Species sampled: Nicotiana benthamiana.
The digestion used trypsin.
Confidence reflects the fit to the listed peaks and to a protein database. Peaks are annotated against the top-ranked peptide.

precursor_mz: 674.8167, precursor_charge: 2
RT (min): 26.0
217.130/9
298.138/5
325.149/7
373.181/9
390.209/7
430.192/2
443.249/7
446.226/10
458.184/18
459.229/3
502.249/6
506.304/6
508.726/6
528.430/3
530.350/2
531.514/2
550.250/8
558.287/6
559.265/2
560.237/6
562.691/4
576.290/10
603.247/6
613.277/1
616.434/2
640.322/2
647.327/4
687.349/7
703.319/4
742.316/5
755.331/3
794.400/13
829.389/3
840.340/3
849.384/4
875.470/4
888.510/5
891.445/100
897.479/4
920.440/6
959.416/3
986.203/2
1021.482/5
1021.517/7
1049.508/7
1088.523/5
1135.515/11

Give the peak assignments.
y3 +QSR at 390.209; y4 +W at 576.290; y5 +A at 647.327; y6 +F at 794.400; y7 +P at 891.445; y7(2+) at 446.226; y9 +DE at 1135.515; b5 at 458.184; b9 at 959.416; y3-NH3 at 373.181; y4-H2O at 558.287; y4-NH3 at 559.265; b8-H2O at 755.331; a5 at 430.192

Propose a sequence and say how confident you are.
GGVDEPFAWQSR
Est. probability: 0.99
Alternatives: none

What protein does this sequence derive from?
Ribonuclease (LOC104225617, A0A1U7WAW0, Nicotiana sylvestris), residues 50 to 61 (not unique: other genes encoding it, 2).

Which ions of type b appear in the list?
b5 and b9.